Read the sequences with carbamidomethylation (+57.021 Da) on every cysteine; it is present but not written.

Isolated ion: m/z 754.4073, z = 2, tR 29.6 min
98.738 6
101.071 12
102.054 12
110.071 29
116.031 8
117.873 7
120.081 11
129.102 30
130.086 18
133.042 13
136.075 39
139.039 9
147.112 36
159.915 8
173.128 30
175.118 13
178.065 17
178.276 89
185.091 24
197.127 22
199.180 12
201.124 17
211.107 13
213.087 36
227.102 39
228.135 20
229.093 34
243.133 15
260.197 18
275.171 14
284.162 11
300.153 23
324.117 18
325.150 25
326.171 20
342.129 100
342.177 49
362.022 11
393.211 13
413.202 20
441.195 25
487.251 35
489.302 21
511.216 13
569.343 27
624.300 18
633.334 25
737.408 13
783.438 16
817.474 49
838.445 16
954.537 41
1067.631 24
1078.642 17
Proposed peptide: DPEVLHSLQTQLK (confidence 99%)
PTMs: none
Formula: C66H110N18O22
Theoretical neutral mass: 1506.8042 Da
Precursor error: -2.8 ppm
Explained intensity: 40%
Protein match: Angiopoietin-related protein 4 (ANGPTL4, Q9BY76)
Observed mass: 1506.800 Da
Order not fixed by the main ion series: D1-P2, S7-Q9, T10-Q11
Fragment ions: b3 at 342.129, y7 at 817.474, y8 at 954.537, y1 at 147.112, b2 at 213.087, y1-H2O at 129.102, immonium H at 110.071, b4 at 441.195, a2 at 185.091, y4 at 489.302, a4 at 413.202, int(PEV) at 326.171, y2 at 260.197, y1-NH3 at 130.086, b3-H2O at 324.117, immonium Q at 101.071, immonium E at 102.054

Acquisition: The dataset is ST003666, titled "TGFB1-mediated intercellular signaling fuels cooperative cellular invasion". This one is from Homo sapiens. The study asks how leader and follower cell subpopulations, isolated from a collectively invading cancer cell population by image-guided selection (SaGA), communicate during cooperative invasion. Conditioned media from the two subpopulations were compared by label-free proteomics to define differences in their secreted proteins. Recorded for this sample: material: conditioned medium; strain: leader subpopulation. Protease for the digest: trypsin. The instrument in this experiment was Thermo Orbitrap Fusion Lumos Tribrid; ions were fragmented by HCD.